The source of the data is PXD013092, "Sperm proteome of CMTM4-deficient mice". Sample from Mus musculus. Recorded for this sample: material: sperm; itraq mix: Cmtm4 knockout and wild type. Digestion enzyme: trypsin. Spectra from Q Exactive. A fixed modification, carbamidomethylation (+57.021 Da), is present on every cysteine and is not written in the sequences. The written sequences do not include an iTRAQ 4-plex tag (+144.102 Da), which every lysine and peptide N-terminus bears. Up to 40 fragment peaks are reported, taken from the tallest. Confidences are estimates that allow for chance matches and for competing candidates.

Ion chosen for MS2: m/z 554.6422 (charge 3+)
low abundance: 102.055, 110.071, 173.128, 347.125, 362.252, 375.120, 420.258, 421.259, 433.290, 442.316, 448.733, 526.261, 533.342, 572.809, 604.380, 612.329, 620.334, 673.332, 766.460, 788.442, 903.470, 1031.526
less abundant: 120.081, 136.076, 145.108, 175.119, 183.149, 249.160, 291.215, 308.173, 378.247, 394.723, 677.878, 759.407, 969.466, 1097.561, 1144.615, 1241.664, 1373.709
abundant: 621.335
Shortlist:
  YLPLQDFAGISK with a sodium ion in place of a proton (+21.982 Da); the site is not settled (highly likely)
From protein: Flavin-containing monooxygenase (Gm4846, B2RWH8)
Position in protein: 155-166
Organism: Mus musculus
Observed mass: 1660.905 Da
Ion assignments: 120.081 = imm F; 136.076 = imm Y; 145.108 = whole tag; 291.215 = y1+; 308.173 = b1+; 378.247 = y2+; 421.259 = b2+; 572.809 = y9++; 612.329 = y10-H2O++; 621.335 = y10++; 677.878 = y11++; 766.460 = y6+; 903.470 = y7+; 1031.526 = y8+; 1144.615 = y9+; 1241.664 = y10+